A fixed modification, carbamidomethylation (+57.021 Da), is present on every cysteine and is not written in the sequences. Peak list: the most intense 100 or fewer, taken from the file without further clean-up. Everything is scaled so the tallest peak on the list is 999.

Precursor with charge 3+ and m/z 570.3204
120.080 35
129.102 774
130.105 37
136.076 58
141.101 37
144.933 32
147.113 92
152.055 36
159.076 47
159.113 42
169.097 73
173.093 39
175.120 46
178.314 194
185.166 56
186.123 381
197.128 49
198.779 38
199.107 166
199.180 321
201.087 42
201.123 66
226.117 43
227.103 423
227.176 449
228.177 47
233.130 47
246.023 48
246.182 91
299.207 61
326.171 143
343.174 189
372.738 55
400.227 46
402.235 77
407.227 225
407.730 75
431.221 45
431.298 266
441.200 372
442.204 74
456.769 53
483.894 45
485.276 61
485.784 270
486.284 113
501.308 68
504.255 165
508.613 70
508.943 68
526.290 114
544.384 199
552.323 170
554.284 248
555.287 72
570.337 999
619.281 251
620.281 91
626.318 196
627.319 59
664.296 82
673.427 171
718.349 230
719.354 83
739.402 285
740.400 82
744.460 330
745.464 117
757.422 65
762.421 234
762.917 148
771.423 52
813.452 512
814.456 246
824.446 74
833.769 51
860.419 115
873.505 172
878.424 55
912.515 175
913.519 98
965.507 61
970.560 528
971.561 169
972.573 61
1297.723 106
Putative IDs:
- GKPEVDLPEAEIGKVK: almost certain, 99%
Precursor error: -0.8 ppm | Explained intensity: 46% | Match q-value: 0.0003 | Measured neutral mass: 1707.939 Da | Order taken from the database: G1-K2, P3-D6, G13-K14
Marked peaks: {"129.10": "y1-H2O+", "970.56": "y9+", "186.12": "b2+", "441.20": "PEVD internal", "744.46": "y7+", "739.40": "b7+", "485.78": "y9++", "431.30": "y4+", "554.28": "PEVDL internal", "762.42": "y14++", "544.38": "y5+", "626.32": "b6+", "873.51": "y8+", "673.43": "y6+", "971.56": "y9+ iso1", "762.92": "y14++ iso1", "326.17": "PEV internal", "745.46": "y7+ iso1", "486.28": "y9++ iso1", "147.11": "y1+", "246.18": "y2+", "740.40": "b7+ iso1", "442.20": "PEVD internal iso1", "169.10": "b2-NH3+", "555.29": "PEVDL internal iso1", "508.61": "y14+++", "508.94": "y14+++ iso1", "299.21": "IGK internal", "965.51": "b9+", "627.32": "b6+ iso1", "372.74": "y7++", "130.11": "y1-H2O+ iso1"}

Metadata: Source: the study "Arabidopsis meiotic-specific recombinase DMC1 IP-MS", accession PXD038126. The origin of the sample is Arabidopsis thaliana. Experimental condition: treatment: anti-FLAG immunoprecipitation. Cleaved with trypsin. Fragmentation: HCD; instrument: Orbitrap Fusion Lumos.